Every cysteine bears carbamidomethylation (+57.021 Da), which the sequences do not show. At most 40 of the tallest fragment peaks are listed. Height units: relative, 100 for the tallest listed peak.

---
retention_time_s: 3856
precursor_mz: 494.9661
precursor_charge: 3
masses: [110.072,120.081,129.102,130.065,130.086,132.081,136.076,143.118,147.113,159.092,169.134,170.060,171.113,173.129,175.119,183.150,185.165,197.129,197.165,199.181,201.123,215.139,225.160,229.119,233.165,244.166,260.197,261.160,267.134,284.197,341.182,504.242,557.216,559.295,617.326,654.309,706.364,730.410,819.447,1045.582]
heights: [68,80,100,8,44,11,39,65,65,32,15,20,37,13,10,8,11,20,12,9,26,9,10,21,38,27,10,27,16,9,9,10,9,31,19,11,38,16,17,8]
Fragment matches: 147.113 (y1), 260.197 (y2), 1045.582 (y8), 129.102 (y1-H2O), 130.086 (y1-NH3), 225.160 (b2-NH3), 110.072 (immonium H), 120.081 (immonium F), 136.076 (immonium Y)
Sequences that fit:
* KLVPPHYQFLLK (90%)
Chemical formula: C74H115N17O15
Calculated monoisotopic mass: 1481.8759 Da
Share of listed intensity explained: 41%
Bonds covered: 3 of 11
Order not shown by the fragments: K1-P4, P5-L10

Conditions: The protein sample was treated with trypsin for digestion. The instrument used was Q Exactive.